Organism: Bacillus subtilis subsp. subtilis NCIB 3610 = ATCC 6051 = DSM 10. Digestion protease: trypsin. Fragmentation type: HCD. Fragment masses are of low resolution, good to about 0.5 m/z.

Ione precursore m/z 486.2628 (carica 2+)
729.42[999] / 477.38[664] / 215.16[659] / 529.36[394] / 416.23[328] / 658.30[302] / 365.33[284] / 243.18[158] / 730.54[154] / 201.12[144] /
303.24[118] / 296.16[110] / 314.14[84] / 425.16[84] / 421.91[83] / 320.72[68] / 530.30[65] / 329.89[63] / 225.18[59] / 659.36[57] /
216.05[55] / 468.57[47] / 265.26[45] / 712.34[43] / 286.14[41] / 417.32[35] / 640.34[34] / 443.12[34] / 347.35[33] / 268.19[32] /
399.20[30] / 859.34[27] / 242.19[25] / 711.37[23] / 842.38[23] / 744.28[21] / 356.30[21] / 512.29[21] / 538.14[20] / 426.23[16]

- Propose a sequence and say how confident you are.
  NQISPDGLK
Match probability: 90%

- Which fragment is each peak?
  - 529.36: y5
- 265.26: y5^2+
- 729.42: y7
- 365.33: y7^2+
- 243.18: b2
- 356.30: b3
- 443.12: b4
- 242.19: y2-H2O
- 711.37: y7-H2O
- 225.18: b2-H2O
- 425.16: b4-H2O
- 215.16: a2
- 477.38: precursor-H2O^2+
- 530.30: y5 isotope
- 730.54: y7 isotope

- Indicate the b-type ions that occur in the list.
  b2, b3 and b4.